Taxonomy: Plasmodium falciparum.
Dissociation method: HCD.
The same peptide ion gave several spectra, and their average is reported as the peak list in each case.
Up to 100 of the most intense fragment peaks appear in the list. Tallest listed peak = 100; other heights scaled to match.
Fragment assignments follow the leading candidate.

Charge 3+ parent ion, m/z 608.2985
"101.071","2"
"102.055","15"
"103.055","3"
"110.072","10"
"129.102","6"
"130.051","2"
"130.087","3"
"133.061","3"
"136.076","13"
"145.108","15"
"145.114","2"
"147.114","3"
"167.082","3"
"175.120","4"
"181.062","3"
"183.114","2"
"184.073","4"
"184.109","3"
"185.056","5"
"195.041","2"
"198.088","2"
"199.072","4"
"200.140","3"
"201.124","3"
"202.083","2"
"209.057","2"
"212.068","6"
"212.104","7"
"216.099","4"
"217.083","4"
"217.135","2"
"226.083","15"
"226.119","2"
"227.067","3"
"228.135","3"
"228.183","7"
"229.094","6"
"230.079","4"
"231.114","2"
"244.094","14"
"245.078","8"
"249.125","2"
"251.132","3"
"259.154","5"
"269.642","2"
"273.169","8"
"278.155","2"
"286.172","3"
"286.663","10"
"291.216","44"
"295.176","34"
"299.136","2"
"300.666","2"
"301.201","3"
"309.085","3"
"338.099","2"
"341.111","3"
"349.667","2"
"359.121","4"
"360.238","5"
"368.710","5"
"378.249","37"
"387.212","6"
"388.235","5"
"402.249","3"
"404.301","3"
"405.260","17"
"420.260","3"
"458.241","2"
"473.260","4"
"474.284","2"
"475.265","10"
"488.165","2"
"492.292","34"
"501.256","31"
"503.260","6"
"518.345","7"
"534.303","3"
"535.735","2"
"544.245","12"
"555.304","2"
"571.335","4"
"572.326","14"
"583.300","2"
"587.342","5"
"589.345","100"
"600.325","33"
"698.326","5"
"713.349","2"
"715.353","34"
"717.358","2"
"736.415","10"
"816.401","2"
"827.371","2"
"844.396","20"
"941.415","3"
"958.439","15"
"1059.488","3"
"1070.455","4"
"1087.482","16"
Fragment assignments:
ion	m/z
y1 +K[+144.1021]	291.216
y2 +S	378.249
y3 +N	492.292
y4 +P	589.345
y4(2+)	295.176
y5 +F	736.415
y5(2+)	368.710
b1 +[+144.1021]-Q	273.169
b2 +N	387.212
b3 +N	501.256
b4 +V	600.325
b5 +D	715.353
b6 +E	844.396
b7 +N	958.439
b8 +E	1087.482
y2-18	360.238
y3-18	474.284
y3-17	475.265
y4-18	571.335
y4-18(2+)	286.172
y4-17(2+)	286.663
b4-17	583.300
b5-17	698.326
b6-17	827.371
b7-17	941.415
b8-17	1070.455
a3	473.260
a4	572.326
a6	816.401
a8	1059.488
int(NS-18)	184.073
int(PN-28)	184.109
int(NS)	202.083
int(PN)	212.104
int(EN-28)	216.099
int(DE-28)	217.083
int(EN-18)	226.083
int(DE-18)	227.067
int(NN)	229.094
int(EN)	244.094
int(DE)	245.078
int(PNS)	299.136
int(DEN-18)	341.111
int(DEN)	359.121
int(DENE)	488.165
imm Q	101.071
imm E	102.055
tag ion	145.108
Proposed peptides: {"[+144.1021]-QNNVDENEFPNSK[+144.1021]": 0.99}
Share of listed intensity explained: 75%
Stretches of unproven order: none